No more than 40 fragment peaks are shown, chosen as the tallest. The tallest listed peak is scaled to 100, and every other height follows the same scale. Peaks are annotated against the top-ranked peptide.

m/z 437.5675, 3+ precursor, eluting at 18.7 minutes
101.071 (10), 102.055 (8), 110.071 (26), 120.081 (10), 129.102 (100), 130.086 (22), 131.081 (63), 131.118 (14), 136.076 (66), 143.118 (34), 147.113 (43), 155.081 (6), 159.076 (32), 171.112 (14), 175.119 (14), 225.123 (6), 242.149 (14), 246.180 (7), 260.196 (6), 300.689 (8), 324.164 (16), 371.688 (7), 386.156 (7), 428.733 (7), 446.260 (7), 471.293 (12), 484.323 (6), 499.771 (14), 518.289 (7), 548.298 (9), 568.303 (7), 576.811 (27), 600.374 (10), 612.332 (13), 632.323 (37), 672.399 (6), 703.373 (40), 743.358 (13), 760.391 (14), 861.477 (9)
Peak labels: y(1) = 147.113, y(2) = 246.180, y(5) = 600.374, y(5)++ = 300.689, y(7) = 861.477, y(8)++ = 499.771, y(9)++ = 548.298, y(10)++ = 576.811, y(11)++ = 612.332, b(2) = 159.076, y(1)-H2O = 129.102, y(1)-NH3 = 130.086, y(10)-NH3++ = 568.303, a(2) = 131.081, immonium E = 102.055, immonium H = 110.071, immonium F = 120.081
Interpretation: SAGPHFNPEKVK (confidence 0.99)
Mods: none; Theoretical neutral mass: 1309.6779 Da; Bond coverage: 8 of 11; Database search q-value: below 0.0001; Protein's organism: Nasonia vitripennis

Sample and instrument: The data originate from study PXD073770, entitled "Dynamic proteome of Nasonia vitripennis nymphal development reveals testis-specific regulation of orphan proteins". Species: Nasonia vitripennis. Protein cleavage by trypsin. Instrument for these spectra: Q Exactive HF.